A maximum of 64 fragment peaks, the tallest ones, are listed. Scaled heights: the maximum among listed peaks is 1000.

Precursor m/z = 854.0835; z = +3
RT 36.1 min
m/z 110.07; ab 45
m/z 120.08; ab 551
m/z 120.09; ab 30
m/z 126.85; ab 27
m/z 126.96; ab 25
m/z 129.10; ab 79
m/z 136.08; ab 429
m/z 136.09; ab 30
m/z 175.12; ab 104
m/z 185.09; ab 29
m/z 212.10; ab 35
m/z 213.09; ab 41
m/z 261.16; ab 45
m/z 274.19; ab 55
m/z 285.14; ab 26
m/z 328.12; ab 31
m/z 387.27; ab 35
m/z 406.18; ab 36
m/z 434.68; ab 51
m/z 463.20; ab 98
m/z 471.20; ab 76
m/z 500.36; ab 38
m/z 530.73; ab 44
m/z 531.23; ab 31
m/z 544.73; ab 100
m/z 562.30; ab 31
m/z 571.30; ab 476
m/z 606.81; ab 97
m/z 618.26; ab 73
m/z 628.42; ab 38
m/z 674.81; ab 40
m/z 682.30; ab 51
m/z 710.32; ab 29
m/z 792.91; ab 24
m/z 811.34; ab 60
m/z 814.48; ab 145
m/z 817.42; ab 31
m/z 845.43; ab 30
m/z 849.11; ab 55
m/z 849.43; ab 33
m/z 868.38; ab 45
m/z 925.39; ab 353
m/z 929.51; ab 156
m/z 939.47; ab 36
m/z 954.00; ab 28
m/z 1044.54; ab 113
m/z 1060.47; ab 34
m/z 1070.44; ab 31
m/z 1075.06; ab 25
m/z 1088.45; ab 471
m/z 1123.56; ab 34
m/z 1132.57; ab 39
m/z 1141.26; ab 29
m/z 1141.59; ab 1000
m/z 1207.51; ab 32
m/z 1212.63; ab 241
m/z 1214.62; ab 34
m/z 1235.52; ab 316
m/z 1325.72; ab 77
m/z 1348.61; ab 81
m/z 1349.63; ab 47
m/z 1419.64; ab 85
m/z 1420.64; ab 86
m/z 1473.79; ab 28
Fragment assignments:
imm(H) 110.07
imm(F) 120.08
imm(Y) 136.08
y1 175.12
internal-DP-CO 185.09
internal-PN 212.10
internal-DP 213.09
internal-FL 261.16
y2 274.19
b2 285.14
internal-PDD 328.12
y3 387.27
b7^2 406.18
b8^2 434.68
b9^2 463.20
b4 471.20
y4 500.36
b10^2 544.73
y10-H2O^2 562.30
y10^2 571.30
y11^2 606.81
b11^2 618.26
y5 628.42
b12^2 674.81
b6 682.30
b13^2 710.32
b7 811.34
y7 814.48
b9 925.39
y8 929.51
y9 1044.54
b10-H2O 1070.44
b10 1088.45
y10 1141.59
y11 1212.63
b11 1235.52
y12 1325.72
b12 1348.61
b13 1419.64
b13 M+1 1420.64
Ranked matches:
1. HFADPNEGGYFLAPDDGEQLLVR	0.99
Calculated mass: 2559.2030 Da
Error: +10.0 ppm
Bonds covered: 18 of 22
Protein match: Thioredoxin domain-containing protein (C3Y92_11335, A0A4P6HKX5)
Residues whose order the peaks leave open: H1-F2, A3-D4, P5-N6, G17-E18

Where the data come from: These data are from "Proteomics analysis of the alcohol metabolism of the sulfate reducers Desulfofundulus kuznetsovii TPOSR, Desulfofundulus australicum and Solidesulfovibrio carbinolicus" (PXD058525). Experimental condition: material: cells; genotype: wild type; treatment: electron donor: methanol; dose: 20 mM; medium: sulfate basal medium with cobalt and vitamin B12; time: mid-exponential phase. The digesting enzyme was trypsin. MS2 spectra: HCD, acquired on Orbitrap Exploris 480.